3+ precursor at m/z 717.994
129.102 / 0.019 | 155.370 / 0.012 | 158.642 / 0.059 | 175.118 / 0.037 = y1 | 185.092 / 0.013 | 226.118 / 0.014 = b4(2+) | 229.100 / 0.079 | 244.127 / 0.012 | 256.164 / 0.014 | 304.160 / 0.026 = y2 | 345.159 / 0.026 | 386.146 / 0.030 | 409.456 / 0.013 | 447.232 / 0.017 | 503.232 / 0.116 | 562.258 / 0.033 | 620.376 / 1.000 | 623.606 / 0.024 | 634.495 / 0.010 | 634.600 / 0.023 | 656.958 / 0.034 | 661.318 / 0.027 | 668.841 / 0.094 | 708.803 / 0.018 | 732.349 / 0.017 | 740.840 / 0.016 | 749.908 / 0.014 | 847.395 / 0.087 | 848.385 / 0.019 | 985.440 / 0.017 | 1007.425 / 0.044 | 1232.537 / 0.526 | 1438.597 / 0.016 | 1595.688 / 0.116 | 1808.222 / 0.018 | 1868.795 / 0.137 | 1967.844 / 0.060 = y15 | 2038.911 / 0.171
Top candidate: LAHEDAEC[Carbamidomethyl]EKLM[Oxidation]ELYER
P(correct): 0.90
Elemental formula: C90H142N24O33S2 | Matched intensity: 5% | Cleavages seen: 4 of 16 | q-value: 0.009 | From protein: ATP-binding cassette sub-family F member 2 (ABCF2, Q9UG63) | Protein's organism: Homo sapiens | Precursor neutral mass: 2150.960 Da

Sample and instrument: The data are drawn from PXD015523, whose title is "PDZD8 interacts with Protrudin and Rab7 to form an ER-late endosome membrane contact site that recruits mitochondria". Origin (species): Homo sapiens. Conditions of this sample: strain: HCT116; material: cells; treatment: DSP crosslinking; extract: immunoprecipitation, on-bead tryptic digest. Protease for the digest: trypsin. Note that the instrument was Q Exactive Plus. The peak lists were processed by MaxQuant, which moves fragments of known charge to their 1+ m/z.